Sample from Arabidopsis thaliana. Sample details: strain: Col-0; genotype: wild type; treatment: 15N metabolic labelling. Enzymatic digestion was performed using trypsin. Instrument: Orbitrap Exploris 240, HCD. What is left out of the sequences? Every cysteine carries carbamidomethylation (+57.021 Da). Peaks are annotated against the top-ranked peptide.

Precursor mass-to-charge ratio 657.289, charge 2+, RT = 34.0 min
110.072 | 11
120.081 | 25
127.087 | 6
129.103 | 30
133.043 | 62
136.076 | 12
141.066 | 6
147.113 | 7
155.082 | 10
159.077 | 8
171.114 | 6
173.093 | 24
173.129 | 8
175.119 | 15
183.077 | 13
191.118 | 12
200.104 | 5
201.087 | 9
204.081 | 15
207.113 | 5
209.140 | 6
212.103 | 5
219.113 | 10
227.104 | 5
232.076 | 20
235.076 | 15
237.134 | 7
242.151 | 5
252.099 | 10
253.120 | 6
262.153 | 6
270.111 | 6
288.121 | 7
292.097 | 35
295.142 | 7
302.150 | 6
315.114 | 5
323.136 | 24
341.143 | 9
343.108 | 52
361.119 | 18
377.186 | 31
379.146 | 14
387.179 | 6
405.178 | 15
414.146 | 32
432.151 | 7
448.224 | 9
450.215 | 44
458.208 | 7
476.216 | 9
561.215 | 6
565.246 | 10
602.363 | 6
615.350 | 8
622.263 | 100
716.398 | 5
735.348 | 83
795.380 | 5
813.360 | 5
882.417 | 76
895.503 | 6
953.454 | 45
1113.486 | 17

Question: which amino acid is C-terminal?
R (arginine).

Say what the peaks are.
120.081 [F immonium] | 133.043 [C(cam) immonium] | 171.114 [int LG] | 173.093 [a2] | 175.119 [y1] | 183.077 [b2-H2O] | 191.118 [int AF-CO] | 201.087 [b2] | 204.081 [int AC-CO] | 219.113 [int AF] | 232.076 [int AC] | 262.153 [y2] | 343.108 [b3-H2O] | 361.119 [b3] | 379.146 [int CAF] | 414.146 [b4-H2O] | 432.151 [b4] | 450.215 [y4] | 561.215 [b5-H2O] | 565.246 [y5] | 622.263 [y6] | 735.348 [y7] | 882.417 [y8] | 953.454 [y9] | 1113.486 [y10]

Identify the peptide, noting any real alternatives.
EACAFLGDGMSR
Probability correct: 0.99

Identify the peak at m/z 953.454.
Peak at m/z 953.454, assigned y9: the last 9 residues (AFLGDGMSR), charge 1+.

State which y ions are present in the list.
y1, y2, y4, y5, y6, y7, y8, y9 and y10.

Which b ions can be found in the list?
b2, b3 and b4.

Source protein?
7-hydroxymethyl chlorophyll a reductase, chloroplastic (HCAR, Q8GS60), residues 78 to 89; it is shared, with other genes numbering 3.